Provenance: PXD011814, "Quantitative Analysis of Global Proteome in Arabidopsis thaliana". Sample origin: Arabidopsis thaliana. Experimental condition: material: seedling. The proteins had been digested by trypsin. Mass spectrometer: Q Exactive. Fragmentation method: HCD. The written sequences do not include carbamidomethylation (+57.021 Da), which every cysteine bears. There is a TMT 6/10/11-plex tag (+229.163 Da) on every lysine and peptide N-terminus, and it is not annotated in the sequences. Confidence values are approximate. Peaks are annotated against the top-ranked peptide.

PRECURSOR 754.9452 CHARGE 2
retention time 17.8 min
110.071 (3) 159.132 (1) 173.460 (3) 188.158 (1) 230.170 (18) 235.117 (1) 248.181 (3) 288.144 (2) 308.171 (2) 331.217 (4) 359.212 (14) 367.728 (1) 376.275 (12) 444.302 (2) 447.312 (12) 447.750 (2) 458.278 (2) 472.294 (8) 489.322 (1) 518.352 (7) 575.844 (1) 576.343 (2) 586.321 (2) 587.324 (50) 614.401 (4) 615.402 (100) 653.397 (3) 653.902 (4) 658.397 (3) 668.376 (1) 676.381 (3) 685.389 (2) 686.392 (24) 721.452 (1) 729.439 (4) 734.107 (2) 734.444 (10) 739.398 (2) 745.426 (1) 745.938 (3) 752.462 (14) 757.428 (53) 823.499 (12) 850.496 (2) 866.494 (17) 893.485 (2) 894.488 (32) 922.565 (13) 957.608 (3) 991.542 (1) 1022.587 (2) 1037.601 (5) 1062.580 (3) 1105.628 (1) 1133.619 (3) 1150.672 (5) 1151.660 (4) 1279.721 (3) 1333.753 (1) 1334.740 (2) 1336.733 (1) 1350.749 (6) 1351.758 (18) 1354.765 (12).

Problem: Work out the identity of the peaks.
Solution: y1 +K at 376.28, y2 +A at 447.31, y3 +A at 518.35, y4 +P at 615.40, y5 +H at 752.46, y6 +A at 823.50, y7 +V at 922.57, y8 +D at 1037.60, y9 +L at 1150.67, y9++ at 575.84, b1 +E at 359.21, b2 +L at 472.29, b3 +D at 587.32, b4 +V at 686.39, b5 +A at 757.43, b6 +H at 894.49, b6++ at 447.75, b7 +P at 991.54, b8 +A at 1062.58, b9 +A at 1133.62, b4-H2O at 668.38, a1 at 331.22, a2 at 444.30, a4 at 658.40, a5 at 729.44, a6 at 866.49, a9 at 1105.63, precursor-H2O++ at 745.94, internal HP at 235.12, internal VAH at 308.17, imm H at 110.07, cleaved tag at 230.17

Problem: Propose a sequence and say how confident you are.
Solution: ELDVAHPAAK
Chance of being right: 99%
Close rivals: none close

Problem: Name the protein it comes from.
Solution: T-complex protein 1 subunit gamma (CCT3, Q84WV1), residues 67 to 76; it is shared, with other genes numbering 1.

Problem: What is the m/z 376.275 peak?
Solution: Ion y1 is the peak at m/z 376.275: the last residue (K), charge 1+.

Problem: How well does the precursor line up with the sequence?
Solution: The error is -0.4 ppm, given a calculated m/z of 754.9455.